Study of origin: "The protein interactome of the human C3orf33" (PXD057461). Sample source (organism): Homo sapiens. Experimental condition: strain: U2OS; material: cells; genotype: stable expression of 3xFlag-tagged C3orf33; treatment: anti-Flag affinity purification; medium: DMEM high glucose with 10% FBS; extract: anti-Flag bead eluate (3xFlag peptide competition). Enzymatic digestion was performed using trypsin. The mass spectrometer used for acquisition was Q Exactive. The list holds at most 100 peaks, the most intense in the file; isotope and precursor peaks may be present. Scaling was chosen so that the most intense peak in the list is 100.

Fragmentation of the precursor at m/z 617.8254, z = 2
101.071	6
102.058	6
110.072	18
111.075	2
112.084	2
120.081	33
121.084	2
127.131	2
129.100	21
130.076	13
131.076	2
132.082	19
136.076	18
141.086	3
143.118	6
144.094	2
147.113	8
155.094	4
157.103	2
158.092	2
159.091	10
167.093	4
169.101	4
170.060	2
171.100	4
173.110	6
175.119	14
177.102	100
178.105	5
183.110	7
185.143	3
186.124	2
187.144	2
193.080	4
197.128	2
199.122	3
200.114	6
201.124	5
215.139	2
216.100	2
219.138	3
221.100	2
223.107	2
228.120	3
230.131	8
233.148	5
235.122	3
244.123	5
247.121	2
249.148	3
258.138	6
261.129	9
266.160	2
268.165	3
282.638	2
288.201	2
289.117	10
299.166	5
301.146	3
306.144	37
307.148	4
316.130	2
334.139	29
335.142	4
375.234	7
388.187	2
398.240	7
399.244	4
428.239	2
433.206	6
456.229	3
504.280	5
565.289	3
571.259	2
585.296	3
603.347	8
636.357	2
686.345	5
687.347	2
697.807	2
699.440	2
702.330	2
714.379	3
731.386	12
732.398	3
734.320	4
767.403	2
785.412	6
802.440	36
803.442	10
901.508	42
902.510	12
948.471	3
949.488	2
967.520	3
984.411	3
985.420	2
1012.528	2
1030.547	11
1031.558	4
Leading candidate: (+57.02)-FEVAQVESLR
Match probability: 85%
Alternative assignments: another sequence or form (prob. 15%)
Modifications: carbamidomethylation on the N-terminus; Chemical formula: C54H87N15O18; Calculated mass: 1233.6354 Da; Share of listed intensity explained: 55%; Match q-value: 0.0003; Measured neutral mass: 1233.636 Da
Assigned peaks:
m/z 175.119: y1
m/z 288.201: y2
m/z 375.234: y3
m/z 504.280: y4
m/z 603.347: y5
m/z 802.440: y7
m/z 901.508: y8
m/z 1030.547: y9
m/z 334.139: b2
m/z 433.206: b3
m/z 158.092: y1-NH3
m/z 714.379: y6-NH3
m/z 785.412: y7-NH3
m/z 1012.528: y9-H2O
m/z 316.130: b2-H2O
m/z 177.102: a1
m/z 306.144: a2
m/z 201.124: internal SL
m/z 398.240: internal VAQV
m/z 101.071: Imm-Q
m/z 120.081: Imm-F
m/z 121.084: Imm-F iso1
m/z 178.105: a1 iso1
m/z 307.148: a2 iso1
m/z 335.142: b2 iso1
m/z 399.244: internal VAQV iso1
m/z 803.442: y7 iso1
m/z 902.510: y8 iso1
m/z 1031.558: y9 iso1